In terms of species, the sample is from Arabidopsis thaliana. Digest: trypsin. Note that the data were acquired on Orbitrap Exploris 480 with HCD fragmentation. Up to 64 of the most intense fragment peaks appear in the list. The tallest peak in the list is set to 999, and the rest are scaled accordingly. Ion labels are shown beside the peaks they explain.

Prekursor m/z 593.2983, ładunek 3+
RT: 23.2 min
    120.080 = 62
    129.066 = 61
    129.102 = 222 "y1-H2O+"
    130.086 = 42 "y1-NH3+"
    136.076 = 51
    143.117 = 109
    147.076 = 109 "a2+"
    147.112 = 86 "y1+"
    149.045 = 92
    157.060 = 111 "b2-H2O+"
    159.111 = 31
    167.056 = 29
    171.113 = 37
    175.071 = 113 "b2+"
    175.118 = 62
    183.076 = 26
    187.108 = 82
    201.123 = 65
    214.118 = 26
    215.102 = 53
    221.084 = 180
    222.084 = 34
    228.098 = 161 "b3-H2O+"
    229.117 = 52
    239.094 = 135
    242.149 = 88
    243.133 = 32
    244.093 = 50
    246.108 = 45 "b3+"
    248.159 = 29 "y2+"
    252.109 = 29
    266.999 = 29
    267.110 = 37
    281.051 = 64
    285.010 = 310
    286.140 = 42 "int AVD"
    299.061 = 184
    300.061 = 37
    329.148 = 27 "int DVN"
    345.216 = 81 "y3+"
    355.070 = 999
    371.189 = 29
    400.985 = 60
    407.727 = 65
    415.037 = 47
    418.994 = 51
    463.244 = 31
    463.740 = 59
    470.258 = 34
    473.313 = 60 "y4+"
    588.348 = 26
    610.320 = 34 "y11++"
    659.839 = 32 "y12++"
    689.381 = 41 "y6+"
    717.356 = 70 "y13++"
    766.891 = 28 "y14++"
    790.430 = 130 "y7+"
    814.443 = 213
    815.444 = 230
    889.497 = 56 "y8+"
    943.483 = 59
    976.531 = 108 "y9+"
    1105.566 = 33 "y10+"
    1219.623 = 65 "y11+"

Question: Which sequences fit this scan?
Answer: {"SSAVDVNESVTSEKPTK": "99%"}

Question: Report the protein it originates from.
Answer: 2-C-methyl-D-erythritol 2,4-cyclodiphosphate synthase, chloroplastic (ISPF, Q9CAK8), residues 55 to 71; the same sequence is also encoded elsewhere (other genes: 2).

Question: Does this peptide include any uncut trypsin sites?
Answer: Missed sites: 0.

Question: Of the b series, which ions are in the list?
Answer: b2 and b3.

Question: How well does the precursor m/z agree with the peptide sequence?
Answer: The error is -0.6 ppm relative to the theoretical m/z of 593.2987.